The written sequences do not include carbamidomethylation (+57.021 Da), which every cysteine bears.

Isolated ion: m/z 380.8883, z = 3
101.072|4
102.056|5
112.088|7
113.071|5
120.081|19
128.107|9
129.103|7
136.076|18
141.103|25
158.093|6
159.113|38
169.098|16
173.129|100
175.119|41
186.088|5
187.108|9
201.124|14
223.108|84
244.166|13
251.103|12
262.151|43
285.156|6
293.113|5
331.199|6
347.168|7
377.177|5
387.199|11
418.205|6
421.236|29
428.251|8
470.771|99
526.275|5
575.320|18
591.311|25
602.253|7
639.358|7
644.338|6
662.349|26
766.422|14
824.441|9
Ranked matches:
1. SIVGQIRPDR | fairly confident
Modified residues: none; Elemental formula: C48H85N17O15; Bond coverage: 4 of 9; Neutral mass: 1139.643 Da
Matched peaks:
173.129: a2
470.771: y8 2+
175.119: y1
421.236: y7 2+
201.124: b2
387.199: y3
824.441: y7-NH3
112.088: Imm-R-NH3
639.358: y5-NH3
285.156: VGQ internal
158.093: y1-NH3
186.088: GQ internal
526.275: y4-NH3
101.072: Imm-Q

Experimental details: Origin (species): Arabidopsis thaliana. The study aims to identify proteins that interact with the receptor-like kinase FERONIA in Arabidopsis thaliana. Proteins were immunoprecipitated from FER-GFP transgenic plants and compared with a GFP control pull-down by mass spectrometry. Protease used: trypsin. Spectra were recorded on Q Exactive HF-X using HCD fragmentation.